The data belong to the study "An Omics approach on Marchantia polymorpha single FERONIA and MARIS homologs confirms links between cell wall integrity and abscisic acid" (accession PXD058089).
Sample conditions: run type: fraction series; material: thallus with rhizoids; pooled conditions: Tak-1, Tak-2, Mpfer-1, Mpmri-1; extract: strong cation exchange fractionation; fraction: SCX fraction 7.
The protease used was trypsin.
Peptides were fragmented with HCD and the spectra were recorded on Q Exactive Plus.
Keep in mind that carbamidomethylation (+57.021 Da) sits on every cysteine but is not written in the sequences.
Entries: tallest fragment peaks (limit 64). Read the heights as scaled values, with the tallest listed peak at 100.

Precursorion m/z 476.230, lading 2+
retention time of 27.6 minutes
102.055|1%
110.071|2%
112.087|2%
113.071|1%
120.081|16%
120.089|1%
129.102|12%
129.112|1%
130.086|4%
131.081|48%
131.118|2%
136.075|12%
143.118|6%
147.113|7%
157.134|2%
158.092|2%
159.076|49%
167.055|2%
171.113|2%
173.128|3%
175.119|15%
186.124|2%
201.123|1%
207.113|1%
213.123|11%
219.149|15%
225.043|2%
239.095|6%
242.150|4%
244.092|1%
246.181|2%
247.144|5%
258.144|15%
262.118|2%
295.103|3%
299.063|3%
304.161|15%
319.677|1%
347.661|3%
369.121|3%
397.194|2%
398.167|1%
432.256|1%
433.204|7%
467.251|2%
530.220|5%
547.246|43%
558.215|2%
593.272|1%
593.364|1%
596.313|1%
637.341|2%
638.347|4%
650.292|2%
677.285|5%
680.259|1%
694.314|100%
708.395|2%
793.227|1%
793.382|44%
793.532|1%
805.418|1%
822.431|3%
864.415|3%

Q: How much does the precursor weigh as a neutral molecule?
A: Neutral mass: 950.445 Da; formula: (m/z − 1.00728) × 2.

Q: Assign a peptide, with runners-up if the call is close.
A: SAVFNEER - 0.99

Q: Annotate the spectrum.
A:
175.119: y1 +R
304.161: y2 +E
433.204: y3 +E
547.246: y4 +N
694.314: y5 +F
347.661: y5(2+)
793.382: y6 +V
397.194: y6(2+)
864.415: y7 +A
159.076: b2 +SA
258.144: b3 +V
158.092: y1-NH3
530.220: y4-NH3
677.285: y5-NH3
131.081: a2
143.118: internal AV-CO
171.113: internal AV
219.149: internal VF-CO
244.092: internal NE
247.144: internal VF
262.118: internal FN
102.055: E immonium
112.087: R-NH3 immonium
120.081: F immonium
129.112: R immonium

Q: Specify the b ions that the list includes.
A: b2 and b3.